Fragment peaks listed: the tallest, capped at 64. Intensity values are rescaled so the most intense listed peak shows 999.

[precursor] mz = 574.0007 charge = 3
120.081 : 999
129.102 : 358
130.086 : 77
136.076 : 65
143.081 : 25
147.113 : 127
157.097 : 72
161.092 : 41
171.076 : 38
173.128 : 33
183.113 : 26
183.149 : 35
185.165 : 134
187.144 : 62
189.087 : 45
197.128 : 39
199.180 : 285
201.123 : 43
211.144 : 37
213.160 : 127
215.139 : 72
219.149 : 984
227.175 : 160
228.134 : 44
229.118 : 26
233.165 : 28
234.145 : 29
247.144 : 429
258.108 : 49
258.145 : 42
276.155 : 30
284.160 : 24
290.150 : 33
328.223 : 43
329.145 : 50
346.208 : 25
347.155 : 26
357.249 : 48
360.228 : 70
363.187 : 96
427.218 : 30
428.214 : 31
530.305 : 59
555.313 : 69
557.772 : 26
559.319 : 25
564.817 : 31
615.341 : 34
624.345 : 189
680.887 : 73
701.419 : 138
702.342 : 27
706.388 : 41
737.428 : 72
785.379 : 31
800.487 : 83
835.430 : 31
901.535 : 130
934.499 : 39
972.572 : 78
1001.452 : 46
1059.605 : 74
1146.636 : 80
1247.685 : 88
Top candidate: FVLLTSSATVKPLSEK
How sure: firm, 99%
Modified residues: none
Species: Aliivibrio salmonicida
Peak labels:
120.081 : 999 "imm F"
129.102 : 358 "y1-H2O"
130.086 : 77 "y1-NH3"
136.076 : 65 "n/a"
143.081 : 25 "n/a"
147.113 : 127 "y1"
157.097 : 72 "n/a"
161.092 : 41 "internal TS-CO"
171.076 : 38 "internal TS-H2O"
173.128 : 33 "internal TV-CO"
183.113 : 26 "internal TV-H2O"
183.149 : 35 "internal PL-CO"
185.165 : 134 "internal VL-CO"
187.144 : 62 "internal LT-CO"
189.087 : 45 "internal TS"
197.128 : 39 "internal LT-H2O"
199.180 : 285 "internal LL-CO"
201.123 : 43 "internal TV"
211.144 : 37 "internal PL"
213.160 : 127 "internal VL"
215.139 : 72 "internal LT"
219.149 : 984 "a2"
227.175 : 160 "internal LL"
228.134 : 44 "n/a"
229.118 : 26 "n/a"
233.165 : 28 "n/a"
234.145 : 29 "n/a"
247.144 : 429 "b2"
258.108 : 49 "n/a"
258.145 : 42 "y2-H2O"
276.155 : 30 "y2"
284.160 : 24 "n/a"
290.150 : 33 "n/a"
328.223 : 43 "internal LLT"
329.145 : 50 "n/a"
346.208 : 25 "n/a"
347.155 : 26 "internal TSSA"
357.249 : 48 "n/a"
360.228 : 70 "b3"
363.187 : 96 "y3"
427.218 : 30 "internal PLSE"
428.214 : 31 "n/a"
530.305 : 59 "y10++"
555.313 : 69 "y5-H2O"
557.772 : 26 "n/a"
559.319 : 25 "n/a"
564.817 : 31 "y11-H2O++"
615.341 : 34 "y12-H2O++"
624.345 : 189 "y12++"
680.887 : 73 "y13++"
701.419 : 138 "y6"
702.342 : 27 "n/a"
706.388 : 41 "n/a"
737.428 : 72 "y14++"
785.379 : 31 "n/a"
800.487 : 83 "y7"
835.430 : 31 "n/a"
901.535 : 130 "y8"
934.499 : 39 "n/a"
972.572 : 78 "y9"
1001.452 : 46 "n/a"
1059.605 : 74 "y10"
1146.636 : 80 "y11"
1247.685 : 88 "y12"

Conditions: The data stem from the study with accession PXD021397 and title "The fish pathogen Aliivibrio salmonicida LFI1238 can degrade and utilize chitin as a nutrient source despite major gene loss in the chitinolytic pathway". The material is from Aliivibrio salmonicida LFI1238. The sample: strain: LFI1238; medium: minimal medium with 1% beta-chitin as sole carbon source; time: mid-exponential phase. Proteins were subjected to digestion with trypsin. For these measurements the instrument was Q Exactive and fragmentation was done by HCD.